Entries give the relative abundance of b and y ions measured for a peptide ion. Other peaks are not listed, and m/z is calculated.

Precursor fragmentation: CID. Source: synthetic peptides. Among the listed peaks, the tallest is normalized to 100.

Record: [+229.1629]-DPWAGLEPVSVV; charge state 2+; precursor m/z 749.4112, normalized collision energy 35
304.19 3 y3
345.20 6 b1
500.31 49 y5
628.33 23 b3
629.35 34 y6
699.37 17 b4
799.46 6 y8
869.47 60 b6
870.49 40 y9
998.51 100 b7
1153.63 3 y11
1194.64 11 b9
1281.67 6 b10

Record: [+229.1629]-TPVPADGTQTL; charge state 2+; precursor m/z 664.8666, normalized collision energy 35
233.15 5 y2
331.22 5 b1
361.21 3 y3
462.26 1 y4
519.28 2 y5
527.34 100 b3
624.39 1 b4
634.30 16 y6
695.43 15 b5
802.39 91 y8
810.46 5 b6
867.48 2 b7
968.53 9 b8
998.52 6 y10
1096.58 16 b9

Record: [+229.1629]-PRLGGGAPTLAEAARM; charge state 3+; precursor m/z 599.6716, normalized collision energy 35
242.17 3 b2^2+
289.14 10 y5^2+
327.22 7 b1
355.73 3 b5^2+
377.20 10 y3
381.20 3 y7^2+
384.24 17 b6^2+
419.76 45 b7^2+
431.73 7 y8^2+
448.23 62 y4
468.28 28 b8^2+
480.25 38 y9^2+
483.32 10 b2
518.81 90 b9^2+
544.28 28 y11^2+
572.79 62 y12^2+
575.35 62 b10^2+
577.28 72 y5
610.87 48 b11^2+
648.31 93 y6
653.43 7 b4
675.39 100 b12^2+
710.45 45 b5
735.90 10 y15^2+
746.43 31 b14^2+
761.40 48 y7
767.47 10 b6
824.48 7 b15^2+
838.51 59 b7
862.45 28 y8
959.50 31 y9
1036.61 14 b9

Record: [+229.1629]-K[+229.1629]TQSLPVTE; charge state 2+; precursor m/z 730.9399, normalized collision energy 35
249.11 7 y2
445.23 22 y4
452.29 21 b4^2+
508.83 66 b5^2+
557.36 14 b6^2+
558.31 10 y5
587.43 7 b1
606.89 100 b7^2+
645.35 2 y6
657.41 57 b8^2+
688.48 5 b2
773.40 1 y7
816.53 5 b3
903.57 9 b4
1016.65 59 b5
1212.77 4 b7

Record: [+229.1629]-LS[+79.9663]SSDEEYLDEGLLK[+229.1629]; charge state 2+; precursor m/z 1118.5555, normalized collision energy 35
343.25 8 b1
376.28 53 y1
489.36 24 y2
510.25 6 b2
590.34 3 y8^2+
597.28 6 b3
602.44 12 y3
654.87 3 y9^2+
659.47 42 y4
684.32 6 b4
719.39 12 y10^2+
776.90 4 y11^2+
788.51 100 y5
799.34 27 b5
820.42 10 y12^2+
863.93 16 y13^2+
903.53 40 y6
928.39 24 b6
947.43 20 y14^2+
1016.62 47 y7
1057.43 56 b7
1179.68 37 y8
1220.49 17 b8
1308.72 28 y9
1333.58 21 b9
1437.77 65 y10
1448.60 40 b10
1552.79 13 y11
1577.65 17 b11
1634.67 4 b12
1639.83 12 y12
1726.86 24 y13
1747.75 6 b13
1860.84 15 b14
1893.86 4 y14

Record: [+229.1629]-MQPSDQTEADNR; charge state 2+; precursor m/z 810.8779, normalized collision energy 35
289.16 49 y2
361.21 21 b1
404.19 2 y3
475.23 13 y4
489.27 43 b2
586.32 3 b3
604.27 3 y5
673.35 5 b4
705.32 6 y6
788.38 100 b5
833.37 37 y7
916.44 9 b6
948.40 3 y8
1017.49 5 b7
1035.43 2 y9
1132.49 47 y10
1146.53 18 b8
1217.57 5 b9
1260.55 7 y11
1332.59 67 b10
1446.64 7 b11

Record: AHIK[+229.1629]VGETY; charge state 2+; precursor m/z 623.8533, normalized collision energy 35
182.08 2 y1
209.10 19 b2
283.13 8 y2
322.19 18 b3
340.23 14 b4^2+
389.76 38 b5^2+
412.17 4 y3
418.27 13 b6^2+
463.26 2 y6^2+
469.19 8 y4
482.79 72 b7^2+
519.81 6 y7^2+
533.32 100 b8^2+
568.26 16 y5
588.33 13 y8^2+
679.45 31 b4
778.51 16 b5
835.54 6 b6
925.52 32 y6
964.58 6 b7
1038.60 23 y7

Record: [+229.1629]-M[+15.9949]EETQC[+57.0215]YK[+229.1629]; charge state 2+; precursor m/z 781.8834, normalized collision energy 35
376.28 45 y1
377.21 25 b1
414.22 8 y4^2+
506.25 22 b2
539.34 35 y2
593.78 6 y7^2+
635.29 49 b3
699.37 47 y3
736.34 40 b4
827.43 31 y4
864.40 20 b5
928.48 100 y5
1024.43 14 b6
1057.52 71 y6
1186.56 54 y7
1187.49 41 b7

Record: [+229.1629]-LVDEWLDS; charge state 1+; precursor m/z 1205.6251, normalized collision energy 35
343.25 2 b1
442.32 5 b2
557.35 30 b3
686.39 22 b4
872.47 29 b5
985.56 32 b6
1100.58 100 b7

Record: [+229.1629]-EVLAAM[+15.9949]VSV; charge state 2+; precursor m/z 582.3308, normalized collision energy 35
205.12 31 y2
304.19 25 y3
451.22 31 y4
458.28 12 b2
522.26 19 y5
571.37 25 b3
593.30 12 y6
642.40 25 b4
706.38 12 y7
713.44 37 b5
860.47 100 b6
959.54 87 b7

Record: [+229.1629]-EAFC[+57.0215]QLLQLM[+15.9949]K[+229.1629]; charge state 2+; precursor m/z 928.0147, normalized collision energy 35
359.21 34 b1
376.28 58 y1
430.25 35 b2
523.31 30 y2
559.84 2 y7^2+
577.32 44 b3
636.40 42 y3
713.39 4 y9^2+
737.35 27 b4
748.91 3 y10^2+
764.45 44 y4
865.41 48 b5
877.54 64 y5
978.49 82 b6
990.62 24 y6
1091.58 100 b7
1118.68 19 y7
1219.63 88 b8
1278.71 37 y8
1332.72 60 b9
1425.78 27 y9
1479.75 33 b10
1496.82 31 y10

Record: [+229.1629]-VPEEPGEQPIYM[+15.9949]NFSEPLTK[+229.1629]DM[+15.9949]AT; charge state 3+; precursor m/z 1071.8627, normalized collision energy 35
329.24 7 b1
453.16 7 y4
555.33 6 b3
561.31 23 y8^2+
625.83 5 y9^2+
669.34 8 y10^2+
684.38 23 b4
742.88 4 y11^2+
781.43 1 b5
799.90 6 y12^2+
810.42 12 y5
873.42 12 y13^2+
911.47 17 y6
954.95 25 y14^2+
967.49 14 b7
1011.49 5 y15^2+
1024.55 5 y7
1060.02 12 y16^2+
1095.55 60 b8
1121.61 64 y8
1124.05 7 y17^2+
1188.57 2 y18^2+
1192.60 2 b9
1217.08 2 y19^2+
1250.65 13 y9
1265.61 13 y20^2+
1305.69 28 b10
1330.13 4 y21^2+
1337.68 22 y10
1381.21 100 b20^2+
1438.73 13 b21^2+
1443.17 11 y23^2+
1468.75 12 b11
1484.75 10 y11
1598.79 4 y12
1615.79 8 b12
1729.83 4 b13
1745.83 2 y13
1876.90 5 b14
1963.93 2 b15

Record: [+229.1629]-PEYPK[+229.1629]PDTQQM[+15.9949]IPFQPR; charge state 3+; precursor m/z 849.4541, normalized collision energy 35
456.27 12 b2
537.32 12 b5^2+
619.33 8 b3
643.36 100 b7^2+
644.35 27 y5
757.92 8 b9^2+
821.95 15 b10^2+
895.46 8 b11^2+
952.01 15 b12^2+
964.52 8 y14^2+
1046.05 12 y15^2+
1138.10 4 b15^2+
1186.62 4 b16^2+
1261.64 15 y10